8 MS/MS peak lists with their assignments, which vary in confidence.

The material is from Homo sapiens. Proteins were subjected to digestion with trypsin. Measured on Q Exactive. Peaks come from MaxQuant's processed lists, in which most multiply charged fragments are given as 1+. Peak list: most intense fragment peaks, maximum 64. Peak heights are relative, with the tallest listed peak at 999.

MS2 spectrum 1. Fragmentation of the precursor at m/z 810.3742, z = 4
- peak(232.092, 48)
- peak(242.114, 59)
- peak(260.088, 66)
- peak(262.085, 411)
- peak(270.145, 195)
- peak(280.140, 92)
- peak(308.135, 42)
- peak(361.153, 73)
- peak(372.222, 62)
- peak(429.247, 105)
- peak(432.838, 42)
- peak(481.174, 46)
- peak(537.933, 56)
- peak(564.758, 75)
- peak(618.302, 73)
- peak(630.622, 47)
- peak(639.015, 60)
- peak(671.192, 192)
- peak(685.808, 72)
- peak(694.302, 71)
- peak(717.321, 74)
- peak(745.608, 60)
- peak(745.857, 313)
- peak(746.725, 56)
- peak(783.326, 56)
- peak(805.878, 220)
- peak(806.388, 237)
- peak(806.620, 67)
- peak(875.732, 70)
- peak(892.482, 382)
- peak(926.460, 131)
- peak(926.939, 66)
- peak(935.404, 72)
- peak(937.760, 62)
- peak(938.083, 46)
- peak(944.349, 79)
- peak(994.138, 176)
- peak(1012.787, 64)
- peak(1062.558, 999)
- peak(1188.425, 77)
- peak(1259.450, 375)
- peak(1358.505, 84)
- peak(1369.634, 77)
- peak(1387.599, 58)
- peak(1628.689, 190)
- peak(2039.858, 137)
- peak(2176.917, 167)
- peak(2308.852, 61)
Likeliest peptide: DGSP[Oxidation]GGKGDRGENGSP[Oxidation]GAP[Oxidation]GAP[Oxidation]GHP[Oxidation]GPP[Oxidation]GPVGPAGK 0.35
Observed mass: 3237.468 Da
Peak annotations: 232.09 -> a3, 242.11 -> P[Oxidation]GA internal, 260.09 -> b3, 308.14 -> b7²⁺, 372.22 -> y4, 429.25 -> y5, 694.30 -> b15²⁺, 745.61 -> y33⁴⁺, 805.88 -> parent-H2O⁴⁺, 892.48 -> y10, 926.46 -> y21²⁺, 935.40 -> b21²⁺, 1062.56 -> y12, 1387.60 -> b15, 1628.69 -> b18, 2039.86 -> b23, 2176.92 -> b24

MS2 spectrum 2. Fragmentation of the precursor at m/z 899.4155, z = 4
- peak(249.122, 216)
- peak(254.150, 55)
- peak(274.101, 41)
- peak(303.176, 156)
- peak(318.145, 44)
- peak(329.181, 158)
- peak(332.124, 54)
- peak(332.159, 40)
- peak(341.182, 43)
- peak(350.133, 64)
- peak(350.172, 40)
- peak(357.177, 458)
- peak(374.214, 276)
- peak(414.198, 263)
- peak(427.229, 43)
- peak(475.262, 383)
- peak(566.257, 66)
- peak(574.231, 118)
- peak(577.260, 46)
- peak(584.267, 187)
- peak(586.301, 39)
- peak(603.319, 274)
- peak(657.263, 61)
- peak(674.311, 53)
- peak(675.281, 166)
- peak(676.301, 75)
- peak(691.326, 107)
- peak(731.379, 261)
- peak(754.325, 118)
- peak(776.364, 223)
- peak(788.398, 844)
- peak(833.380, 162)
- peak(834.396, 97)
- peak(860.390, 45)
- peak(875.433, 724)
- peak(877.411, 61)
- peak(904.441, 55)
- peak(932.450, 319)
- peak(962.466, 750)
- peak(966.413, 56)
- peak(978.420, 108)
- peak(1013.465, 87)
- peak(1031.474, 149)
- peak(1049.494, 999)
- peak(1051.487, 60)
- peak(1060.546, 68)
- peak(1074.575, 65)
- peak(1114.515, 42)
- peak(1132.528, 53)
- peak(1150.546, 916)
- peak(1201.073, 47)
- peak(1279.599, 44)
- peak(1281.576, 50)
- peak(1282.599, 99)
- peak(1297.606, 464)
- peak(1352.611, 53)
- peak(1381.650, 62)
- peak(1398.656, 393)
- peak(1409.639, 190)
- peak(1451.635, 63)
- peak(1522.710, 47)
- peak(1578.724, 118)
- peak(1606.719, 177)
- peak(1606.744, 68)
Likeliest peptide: [Carbamidomethyl]-ADIGC[Carbamidomethyl]TPGSGKDYAGVFSDAGLTFTSSSGQQTAQR 0.65; AD[Carbamidomethyl]IGC[Carbamidomethyl]TPGSGKDYAGVFSDAGLTFTSSSGQQTAQR 0.05
Observed mass: 3593.633 Da
Peak annotations (top candidate): 249.12 -> TF internal, 274.10 -> SDA internal, 303.18 -> y2, 329.18 -> a3, 332.16 -> TFT-H2O internal, 350.13 -> DYA internal, 350.17 -> TFT internal, 357.18 -> b3, 374.21 -> y3, 414.20 -> b4, 427.23 -> PGSGK internal, 475.26 -> y4, 574.23 -> b5, 586.30 -> y5-NH3, 603.32 -> y5, 657.26 -> b6-H2O, 675.28 -> b6, 691.33 -> y13-NH3²⁺, 731.38 -> y6, 754.33 -> b15²⁺, 776.36 -> y15-NH3²⁺, 788.40 -> y7, 875.43 -> y8, 962.47 -> y9, 978.42 -> b19²⁺, 1031.47 -> y10-H2O, 1049.49 -> y10, 1132.53 -> y11-H2O, 1150.55 -> y11, 1279.60 -> y12-H2O, 1297.61 -> y12, 1381.65 -> y13-NH3, 1398.66 -> y13, 1578.72 -> a16, 1606.72 -> b16

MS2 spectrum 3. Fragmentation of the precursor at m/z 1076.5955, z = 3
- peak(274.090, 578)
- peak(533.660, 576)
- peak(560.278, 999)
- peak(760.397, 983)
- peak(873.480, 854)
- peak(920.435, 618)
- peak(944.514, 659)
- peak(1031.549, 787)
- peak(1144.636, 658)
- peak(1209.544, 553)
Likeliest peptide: VRSSTSPTTNVLLSPLSVATALSALSLGAEQR with an M+1 precursor 0.60
Observed mass: 3226.765 Da (M+1 peak)
Peak annotations: 560.28 -> y5, 760.40 -> y7, 873.48 -> y8, 944.51 -> y9, 1031.55 -> y10, 1144.64 -> y11

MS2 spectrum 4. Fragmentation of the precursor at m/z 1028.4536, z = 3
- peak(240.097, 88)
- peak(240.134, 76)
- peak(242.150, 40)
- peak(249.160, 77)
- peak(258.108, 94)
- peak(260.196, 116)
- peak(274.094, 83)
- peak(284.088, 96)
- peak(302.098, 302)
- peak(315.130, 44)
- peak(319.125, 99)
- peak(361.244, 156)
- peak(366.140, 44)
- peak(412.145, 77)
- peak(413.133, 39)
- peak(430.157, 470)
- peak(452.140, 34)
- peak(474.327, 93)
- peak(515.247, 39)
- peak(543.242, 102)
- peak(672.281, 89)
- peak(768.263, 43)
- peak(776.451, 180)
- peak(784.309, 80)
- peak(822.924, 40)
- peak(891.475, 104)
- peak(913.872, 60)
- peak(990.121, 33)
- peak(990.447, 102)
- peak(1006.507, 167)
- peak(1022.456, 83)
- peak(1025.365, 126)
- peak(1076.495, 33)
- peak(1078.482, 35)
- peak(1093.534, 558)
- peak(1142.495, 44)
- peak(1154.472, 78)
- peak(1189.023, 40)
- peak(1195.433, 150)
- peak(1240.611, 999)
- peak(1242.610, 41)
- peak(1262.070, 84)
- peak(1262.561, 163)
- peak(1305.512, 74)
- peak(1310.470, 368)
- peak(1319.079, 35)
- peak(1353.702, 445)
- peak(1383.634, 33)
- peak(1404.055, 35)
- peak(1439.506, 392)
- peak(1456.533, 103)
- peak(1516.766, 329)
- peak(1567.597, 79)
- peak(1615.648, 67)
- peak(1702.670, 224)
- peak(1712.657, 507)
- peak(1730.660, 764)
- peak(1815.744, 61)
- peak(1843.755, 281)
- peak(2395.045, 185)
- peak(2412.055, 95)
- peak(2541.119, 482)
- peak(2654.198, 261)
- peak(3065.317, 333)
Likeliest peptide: DGEQIEQEEDDEKYIFSDDSSQLTIK, carrying a sodium ion in place of a proton (+21.982 Da) at an undetermined site 0.90
Organism: Homo sapiens | Observed mass: 3082.339 Da
Peak annotations: 240.10 -> EQ-H2O internal, 242.15 -> QI internal, 258.11 -> EQ internal, 260.20 -> y2, 284.09 -> b3-H2O, 302.10 -> b3, 315.13 -> GEQ internal, 361.24 -> y3, 412.15 -> b4-H2O, 413.13 -> b4-NH3, 430.16 -> b4, 474.33 -> y4, 515.25 -> a5, 543.24 -> b5, 672.28 -> b6, 776.45 -> y7, 784.31 -> b13²⁺, 822.92 -> y14²⁺, 891.48 -> y8, 913.87 -> b15-NH3²⁺, 1006.51 -> y9, 1022.46 -> parent-H2O³⁺, 1076.50 -> y10-NH3, 1093.53 -> y10, 1142.50 -> y19²⁺, 1154.47 -> b19²⁺, 1195.43 -> b10, 1240.61 -> y11, 1262.07 -> y21-H2O²⁺, 1262.56 -> y21-NH3²⁺, 1305.51 -> b22²⁺, 1310.47 -> b11, 1319.08 -> y22-NH3²⁺, 1353.70 -> y12, 1404.06 -> b24-NH3²⁺, 1439.51 -> b12, 1516.77 -> y13, 1567.60 -> b13, 1702.67 -> a14, 1712.66 -> b14-H2O, 1730.66 -> b14, 1815.74 -> a15, 1843.76 -> b15, 2395.05 -> y20-NH3, 2412.06 -> y20, 2541.12 -> y21, 2654.20 -> y22

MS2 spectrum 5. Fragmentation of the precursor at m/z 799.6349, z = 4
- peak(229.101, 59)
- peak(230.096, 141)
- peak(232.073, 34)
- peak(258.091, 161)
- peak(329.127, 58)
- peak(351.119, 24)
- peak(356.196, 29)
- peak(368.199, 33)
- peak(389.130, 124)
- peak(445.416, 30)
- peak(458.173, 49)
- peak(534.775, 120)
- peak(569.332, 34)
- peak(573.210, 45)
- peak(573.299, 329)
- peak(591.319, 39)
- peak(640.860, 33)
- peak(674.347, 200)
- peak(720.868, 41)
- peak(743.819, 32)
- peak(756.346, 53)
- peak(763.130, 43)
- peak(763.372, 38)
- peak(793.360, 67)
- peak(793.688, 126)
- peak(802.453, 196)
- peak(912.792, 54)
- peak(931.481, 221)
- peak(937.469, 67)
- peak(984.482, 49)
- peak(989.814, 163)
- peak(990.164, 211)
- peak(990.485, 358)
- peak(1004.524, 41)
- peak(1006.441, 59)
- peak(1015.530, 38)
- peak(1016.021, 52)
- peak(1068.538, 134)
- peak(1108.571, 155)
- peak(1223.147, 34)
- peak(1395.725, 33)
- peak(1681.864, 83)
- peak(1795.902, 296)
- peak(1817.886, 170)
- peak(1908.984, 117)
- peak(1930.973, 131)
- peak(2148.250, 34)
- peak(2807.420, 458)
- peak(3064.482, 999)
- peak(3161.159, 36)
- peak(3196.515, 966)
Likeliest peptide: MPC[Carbamidomethyl]AEDYLSVVLNQLC[Carbamidomethyl]VLHEKTPVSDR plus a sodium ion in place of a proton (+21.982 Da), site not determined 0.90
Organism: Homo sapiens | Observed mass: 3194.510 Da
Peak annotations: 229.10 -> b2, 230.10 -> PC[Carbamidomethyl]-CO internal, 232.07 -> C[Carbamidomethyl]A internal, 258.09 -> PC[Carbamidomethyl] internal, 329.13 -> PC[Carbamidomethyl]A internal, 356.20 -> LNQ internal, 389.13 -> b3, 534.78 -> y9²⁺, 573.30 -> y5, 591.32 -> y10²⁺, 640.86 -> y11²⁺, 674.35 -> y6, 720.87 -> y12²⁺, 802.45 -> y7, 912.79 -> y23³⁺, 931.48 -> y8, 989.81 -> y25³⁺, 1004.52 -> y17²⁺, 1068.54 -> y9, 1681.86 -> y14, 1795.90 -> y15, 1908.98 -> y16, 2807.42 -> y24, 3064.48 -> y26

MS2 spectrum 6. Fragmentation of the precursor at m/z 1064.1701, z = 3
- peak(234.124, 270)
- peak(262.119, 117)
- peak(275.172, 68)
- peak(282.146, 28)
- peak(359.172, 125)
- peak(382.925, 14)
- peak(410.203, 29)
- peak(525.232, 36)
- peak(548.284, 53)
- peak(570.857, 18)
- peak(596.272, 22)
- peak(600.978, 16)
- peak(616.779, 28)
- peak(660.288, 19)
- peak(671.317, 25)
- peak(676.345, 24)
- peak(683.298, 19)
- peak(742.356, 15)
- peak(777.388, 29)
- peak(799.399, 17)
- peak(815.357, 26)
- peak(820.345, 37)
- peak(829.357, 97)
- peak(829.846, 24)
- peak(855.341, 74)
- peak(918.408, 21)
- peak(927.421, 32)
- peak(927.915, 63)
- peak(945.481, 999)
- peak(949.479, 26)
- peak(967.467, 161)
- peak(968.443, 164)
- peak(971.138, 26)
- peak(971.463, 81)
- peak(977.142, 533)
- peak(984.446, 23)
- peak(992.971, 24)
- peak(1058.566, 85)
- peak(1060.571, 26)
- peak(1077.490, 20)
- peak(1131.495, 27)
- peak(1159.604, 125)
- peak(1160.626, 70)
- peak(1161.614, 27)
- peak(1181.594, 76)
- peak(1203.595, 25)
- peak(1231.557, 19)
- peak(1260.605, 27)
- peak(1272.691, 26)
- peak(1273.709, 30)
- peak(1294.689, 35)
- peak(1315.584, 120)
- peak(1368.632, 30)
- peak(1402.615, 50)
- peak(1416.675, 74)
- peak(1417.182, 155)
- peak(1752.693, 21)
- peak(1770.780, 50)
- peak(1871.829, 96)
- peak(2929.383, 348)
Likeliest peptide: NFPPSQDASGDLYTTSSQLTLPATQC[Carbamidomethyl]LAGK with a sodium ion in place of a proton (+21.982 Da) (unlocalised) 0.40
Observed mass: 3189.488 Da
Peak annotations: 234.12 -> a2, 262.12 -> b2, 275.17 -> y3, 282.15 -> PPS internal, 359.17 -> b3, 410.20 -> PPSQ internal, 548.28 -> y5, 671.32 -> b6, 676.35 -> y6, 777.39 -> y7, 945.48 -> y9, 1058.57 -> y10, 1159.60 -> y11, 1260.61 -> y24²⁺, 1272.69 -> y12, 1416.68 -> y27²⁺, 1417.18 -> y27²⁺ isotope, 2929.38 -> y28

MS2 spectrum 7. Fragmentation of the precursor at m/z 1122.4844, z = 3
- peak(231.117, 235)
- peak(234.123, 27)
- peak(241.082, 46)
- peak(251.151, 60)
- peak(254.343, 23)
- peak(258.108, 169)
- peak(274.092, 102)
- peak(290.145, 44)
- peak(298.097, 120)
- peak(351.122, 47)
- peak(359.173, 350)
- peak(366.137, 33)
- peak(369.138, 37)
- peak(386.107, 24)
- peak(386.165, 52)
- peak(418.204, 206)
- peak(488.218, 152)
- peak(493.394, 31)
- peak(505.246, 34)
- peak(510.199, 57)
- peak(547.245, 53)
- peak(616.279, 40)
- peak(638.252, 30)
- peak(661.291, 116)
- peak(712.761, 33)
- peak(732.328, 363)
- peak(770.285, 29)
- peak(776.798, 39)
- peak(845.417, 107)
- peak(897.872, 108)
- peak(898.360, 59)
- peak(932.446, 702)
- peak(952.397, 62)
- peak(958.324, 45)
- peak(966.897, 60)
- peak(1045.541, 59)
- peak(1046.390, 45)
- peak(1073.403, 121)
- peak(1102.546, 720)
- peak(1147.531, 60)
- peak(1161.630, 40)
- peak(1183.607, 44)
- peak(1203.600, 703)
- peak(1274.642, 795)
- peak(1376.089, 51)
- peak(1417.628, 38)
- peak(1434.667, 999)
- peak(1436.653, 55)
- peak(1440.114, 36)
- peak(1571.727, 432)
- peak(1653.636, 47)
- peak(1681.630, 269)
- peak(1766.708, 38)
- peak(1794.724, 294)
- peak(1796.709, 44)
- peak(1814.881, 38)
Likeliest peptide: MVQEQC[Carbamidomethyl]C[Carbamidomethyl]HSQLEELHC[Carbamidomethyl]ATGISLANEQDR and a sodium ion in place of a proton (+21.982 Da), position not fixed by the fragments 0.90
Organism: Homo sapiens | Observed mass: 3364.431 Da
Peak annotations: 231.12 -> b2, 251.15 -> LH internal, 258.11 -> QE internal, 290.15 -> y2, 298.10 -> C[Carbamidomethyl]H internal, 359.17 -> b3, 386.17 -> QEQ internal, 418.20 -> y3, 488.22 -> b4, 547.25 -> y4, 616.28 -> b5, 661.29 -> y5, 732.33 -> y6, 776.80 -> b12²⁺, 845.42 -> y7, 897.87 -> b14²⁺, 932.45 -> y8, 1045.54 -> y9, 1046.39 -> b16²⁺, 1073.40 -> b8, 1102.55 -> y10, 1203.60 -> y11, 1274.64 -> y12, 1417.63 -> y13-NH3, 1434.67 -> y13, 1571.73 -> y14, 1653.64 -> a13, 1681.63 -> b13, 1794.72 -> b14

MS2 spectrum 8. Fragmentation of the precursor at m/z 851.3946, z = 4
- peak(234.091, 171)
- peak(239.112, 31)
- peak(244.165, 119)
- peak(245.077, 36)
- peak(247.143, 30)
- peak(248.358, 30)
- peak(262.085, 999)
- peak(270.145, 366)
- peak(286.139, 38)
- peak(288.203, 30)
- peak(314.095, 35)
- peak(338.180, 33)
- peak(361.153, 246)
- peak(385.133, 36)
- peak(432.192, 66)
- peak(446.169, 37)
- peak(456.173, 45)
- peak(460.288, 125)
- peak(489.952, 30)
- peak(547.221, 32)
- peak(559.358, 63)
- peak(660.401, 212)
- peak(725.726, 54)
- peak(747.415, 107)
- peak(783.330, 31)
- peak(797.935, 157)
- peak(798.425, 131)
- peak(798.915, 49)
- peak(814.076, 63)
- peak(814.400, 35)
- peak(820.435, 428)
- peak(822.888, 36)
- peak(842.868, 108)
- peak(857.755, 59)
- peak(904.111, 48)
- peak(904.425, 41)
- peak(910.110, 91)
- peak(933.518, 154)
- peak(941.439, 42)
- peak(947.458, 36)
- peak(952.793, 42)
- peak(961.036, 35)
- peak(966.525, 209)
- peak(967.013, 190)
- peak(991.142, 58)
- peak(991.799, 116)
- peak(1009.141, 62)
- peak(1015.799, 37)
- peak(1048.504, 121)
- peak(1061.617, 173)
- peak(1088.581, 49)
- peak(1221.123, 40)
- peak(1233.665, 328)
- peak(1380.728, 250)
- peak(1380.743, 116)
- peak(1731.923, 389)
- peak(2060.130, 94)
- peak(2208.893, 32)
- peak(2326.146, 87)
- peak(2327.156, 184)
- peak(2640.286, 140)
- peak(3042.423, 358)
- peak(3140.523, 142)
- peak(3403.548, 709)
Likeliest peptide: TC[Carbamidomethyl]VADESAENC[Trioxidation]DKSLHTLFGDKLC[Carbamidomethyl]TVATLR 0.80
Observed mass: 3401.549 Da
Peak annotations: 234.09 -> a2, 239.11 -> HT internal, 245.08 -> DE internal, 262.09 -> b2, 286.14 -> VAD internal, 288.20 -> y2, 338.18 -> SLH internal, 361.15 -> b3, 432.19 -> b4, 446.17 -> C[Carbamidomethyl]VAD internal, 460.29 -> y4, 547.22 -> b5, 559.36 -> y5, 660.40 -> y6, 725.73 -> y19³⁺, 747.42 -> y13²⁺, 797.94 -> y14²⁺, 814.08 -> y21³⁺, 820.44 -> y7, 933.52 -> y8, 952.79 -> y25³⁺, 966.53 -> y17²⁺, 991.14 -> y26³⁺, 1061.62 -> y9, 1233.67 -> y11, 1380.73 -> y12, 1731.92 -> y15, 2060.13 -> y18, 2208.89 -> b20-H2O, 2326.15 -> y20, 2327.16 -> y20 isotope, 2640.29 -> y23, 3042.42 -> y27